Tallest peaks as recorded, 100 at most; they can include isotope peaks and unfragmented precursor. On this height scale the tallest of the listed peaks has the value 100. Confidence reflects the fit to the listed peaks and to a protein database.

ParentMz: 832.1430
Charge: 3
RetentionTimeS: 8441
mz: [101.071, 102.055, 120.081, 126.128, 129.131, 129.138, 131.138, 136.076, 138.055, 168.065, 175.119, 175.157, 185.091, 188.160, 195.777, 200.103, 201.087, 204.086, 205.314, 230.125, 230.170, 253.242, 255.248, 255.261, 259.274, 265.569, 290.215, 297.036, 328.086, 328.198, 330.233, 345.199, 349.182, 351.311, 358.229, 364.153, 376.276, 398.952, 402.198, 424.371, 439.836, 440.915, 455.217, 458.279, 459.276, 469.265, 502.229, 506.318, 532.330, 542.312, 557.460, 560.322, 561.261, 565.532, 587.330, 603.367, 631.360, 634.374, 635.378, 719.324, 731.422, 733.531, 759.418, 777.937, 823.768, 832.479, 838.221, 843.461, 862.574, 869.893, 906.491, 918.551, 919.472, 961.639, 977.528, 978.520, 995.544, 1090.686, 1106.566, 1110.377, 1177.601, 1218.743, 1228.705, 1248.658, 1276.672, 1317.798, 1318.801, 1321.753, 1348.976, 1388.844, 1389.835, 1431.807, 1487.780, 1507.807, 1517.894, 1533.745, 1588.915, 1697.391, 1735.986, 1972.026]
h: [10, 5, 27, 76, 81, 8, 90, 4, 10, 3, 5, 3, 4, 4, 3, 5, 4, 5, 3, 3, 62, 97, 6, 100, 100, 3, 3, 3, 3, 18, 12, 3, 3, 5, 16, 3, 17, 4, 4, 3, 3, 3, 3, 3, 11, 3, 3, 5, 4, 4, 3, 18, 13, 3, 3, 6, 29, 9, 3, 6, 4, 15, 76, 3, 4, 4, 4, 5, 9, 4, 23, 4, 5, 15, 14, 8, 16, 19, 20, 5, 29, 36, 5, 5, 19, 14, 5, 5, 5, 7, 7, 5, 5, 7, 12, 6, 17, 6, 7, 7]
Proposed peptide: [+229.1629]-QTTAQFAEAVQEVEK[+229.1629]K[+229.1629]
Estimated probability: 99%
Calculated monoisotopic mass: 2493.4047 Da; Explained intensity: 59%; Bond coverage: 15 of 15; From protein: Coiled-coil-helix-coiled-coil-helix domain-containing protein 3, mitochondrial (MGAL_10B029209, A0A8B6HGJ1); Location: 94-109; Protein's organism: Mytilus galloprovincialis; Stretches of unproven order: none
Peak assignments: 376.276 (y1), 733.531 (y2), 862.574 (y3), 961.639 (y4), 1090.686 (y5), 1218.743 (y6), 1317.798 (y7), 1388.844 (y8), 1517.894 (y9), 1588.915 (y10), 1735.986 (y11), 358.229 (b1), 459.276 (b2), 560.322 (b3), 631.360 (b4), 759.418 (b5), 906.491 (b6), 977.528 (b7), 1106.566 (b8), 1177.601 (b9), 1276.672 (b10), 542.312 (b3-18), 330.233 (a1), 532.330 (a3), 603.367 (a4), 731.422 (a5), 200.103 (internal AQ), 201.087 (internal AE), 402.198 (internal TTAQ), 101.071 (Imm-Q), 102.055 (Imm-E), 120.081 (Imm-F), 230.170 (tag ion), 126.128 (reporter), 129.131 (reporter), 129.138 (reporter), 131.138 (reporter), 1318.801 (y7 13C), 1389.835 (y8 13C)

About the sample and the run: Sample from Mytilus galloprovincialis. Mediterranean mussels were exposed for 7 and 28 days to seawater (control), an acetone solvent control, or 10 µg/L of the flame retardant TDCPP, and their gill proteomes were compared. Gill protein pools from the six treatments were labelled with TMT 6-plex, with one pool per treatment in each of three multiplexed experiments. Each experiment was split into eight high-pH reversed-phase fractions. Cleaved with trypsin. Data were collected on LTQ Orbitrap Elite.